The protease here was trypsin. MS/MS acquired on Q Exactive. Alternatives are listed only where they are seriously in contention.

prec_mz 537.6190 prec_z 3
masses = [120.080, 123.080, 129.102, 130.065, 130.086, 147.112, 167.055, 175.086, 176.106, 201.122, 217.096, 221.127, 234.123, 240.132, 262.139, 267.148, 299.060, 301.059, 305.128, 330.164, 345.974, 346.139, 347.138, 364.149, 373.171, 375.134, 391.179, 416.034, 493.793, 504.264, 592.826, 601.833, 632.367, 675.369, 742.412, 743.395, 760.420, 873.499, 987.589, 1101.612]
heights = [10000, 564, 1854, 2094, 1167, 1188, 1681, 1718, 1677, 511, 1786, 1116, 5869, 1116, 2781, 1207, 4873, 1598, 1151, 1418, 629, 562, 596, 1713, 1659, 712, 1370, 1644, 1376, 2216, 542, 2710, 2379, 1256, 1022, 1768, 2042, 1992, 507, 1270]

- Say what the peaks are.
  120.080 = immonium F, 129.102 = y1-H2O, 130.086 = y1-NH3, 147.112 = y1, 234.123 = a2, 262.139 = y2, 330.164 = internal TDL, 346.139 = internal FTD-H2O, 364.149 = internal FTD, 373.171 = y3-H2O, 391.179 = y3, 493.793 = y8++, 504.264 = y4, 592.826 = y10-H2O++, 601.833 = y10++, 632.367 = y5, 742.412 = y6-H2O, 743.395 = y6-NH3, 760.420 = y6, 873.499 = y7, 1101.612 = y9

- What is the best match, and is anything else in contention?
  - NFFTDLLQKIEDK: confident, 99%